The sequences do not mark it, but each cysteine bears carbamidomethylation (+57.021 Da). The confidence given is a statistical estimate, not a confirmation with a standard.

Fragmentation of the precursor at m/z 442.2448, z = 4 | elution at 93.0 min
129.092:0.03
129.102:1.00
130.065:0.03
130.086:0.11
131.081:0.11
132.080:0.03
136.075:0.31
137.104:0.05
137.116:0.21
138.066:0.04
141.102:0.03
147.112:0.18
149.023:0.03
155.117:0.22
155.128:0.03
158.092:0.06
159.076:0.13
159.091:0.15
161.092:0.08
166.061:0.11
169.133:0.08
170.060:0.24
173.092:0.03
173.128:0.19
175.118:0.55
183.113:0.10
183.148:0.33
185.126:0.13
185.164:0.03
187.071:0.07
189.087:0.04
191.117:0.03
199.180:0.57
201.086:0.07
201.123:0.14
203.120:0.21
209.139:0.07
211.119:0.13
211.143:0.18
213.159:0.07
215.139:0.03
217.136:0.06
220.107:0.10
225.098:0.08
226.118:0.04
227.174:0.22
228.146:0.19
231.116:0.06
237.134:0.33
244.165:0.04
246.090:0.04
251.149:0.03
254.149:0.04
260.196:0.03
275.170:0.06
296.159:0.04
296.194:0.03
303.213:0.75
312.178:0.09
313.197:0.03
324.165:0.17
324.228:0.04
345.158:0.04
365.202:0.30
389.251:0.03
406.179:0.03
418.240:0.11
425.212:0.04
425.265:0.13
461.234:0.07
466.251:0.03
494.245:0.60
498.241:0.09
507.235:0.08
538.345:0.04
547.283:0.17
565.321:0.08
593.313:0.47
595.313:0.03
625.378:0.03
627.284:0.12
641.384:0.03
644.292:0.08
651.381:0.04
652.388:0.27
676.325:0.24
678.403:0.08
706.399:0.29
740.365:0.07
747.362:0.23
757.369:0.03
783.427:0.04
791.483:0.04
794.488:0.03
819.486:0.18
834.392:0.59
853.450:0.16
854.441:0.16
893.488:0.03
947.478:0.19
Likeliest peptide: ARHEVLLISAEQ(deam)DKR
ID confidence: 99%
Monoisotopic mass: 1764.9482 Da; Precursor error: +1.0 ppm; Matched intensity: 38%; Bonds covered: 13 of 14; Source protein: Vigilin (HDLBP, Q00341); Residues: 208-222; Organism: Homo sapiens
Matched peaks: 175.118: y1+; 303.213: y2+; 418.240: y3+; 547.283: y4+; 676.325: y5+; 747.362: y6+; 834.392: y7+; 947.478: y8+; 228.146: b2+; 365.202: b3+; 494.245: b4+; 593.313: b5+; 706.399: b6+; 819.486: b7+; 158.092: y1-NH3+; 211.119: b2-NH3+; 466.251: a4+; 565.321: a5+; 678.403: a6+; 791.483: a7+

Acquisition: The sample was sourced from Homo sapiens. Proteolysis: trypsin. Ions fragmented via HCD.